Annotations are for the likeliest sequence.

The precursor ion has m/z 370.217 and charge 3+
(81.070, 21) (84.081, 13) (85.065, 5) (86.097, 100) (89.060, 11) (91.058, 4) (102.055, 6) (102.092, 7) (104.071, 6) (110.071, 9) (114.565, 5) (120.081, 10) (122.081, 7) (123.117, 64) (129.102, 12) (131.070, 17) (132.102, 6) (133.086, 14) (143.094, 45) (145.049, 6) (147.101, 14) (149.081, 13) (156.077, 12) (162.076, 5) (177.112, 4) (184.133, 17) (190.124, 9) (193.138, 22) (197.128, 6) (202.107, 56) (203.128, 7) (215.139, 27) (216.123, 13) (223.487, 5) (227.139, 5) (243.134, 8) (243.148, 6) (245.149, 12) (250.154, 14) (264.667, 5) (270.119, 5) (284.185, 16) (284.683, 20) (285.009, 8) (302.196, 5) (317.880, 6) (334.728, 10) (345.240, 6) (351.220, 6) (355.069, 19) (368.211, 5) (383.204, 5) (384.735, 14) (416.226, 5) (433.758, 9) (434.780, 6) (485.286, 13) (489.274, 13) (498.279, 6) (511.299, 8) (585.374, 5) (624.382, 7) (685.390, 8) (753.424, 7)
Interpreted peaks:
y1 156.077
y2 270.119
y3 383.204
y4 511.299
y5 624.382
y6 753.424
y7 2+ 433.758
y8 2+ 498.279
b2 243.134
y6-H2O 2+ 368.211
y8-H2O 2+ 489.274
a2 215.139
imm(K-NH3) 84.081
imm(L/I) 86.097
imm(E) 102.055
imm(H) 110.071
Putative peptide: IEIEIKINH
Posterior probability: 0.99
Modified residues: none; Molecular formula: C50H85N13O15; Calculated mass: 1107.6288 Da; Intensity explained: 29%; Cleavages seen: 8 of 8; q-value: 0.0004; Protein: Histone-binding protein RBBP4 (RBBP4, Q09028); Position in protein: 115-123; Precursor neutral mass: 1107.629 Da

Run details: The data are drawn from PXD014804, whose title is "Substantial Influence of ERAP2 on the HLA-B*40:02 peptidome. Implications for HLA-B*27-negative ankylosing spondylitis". Origin (species): Homo sapiens. Undigested sample; no protease applied. Instrument used: Q Exactive. Fragmentation used: HCD.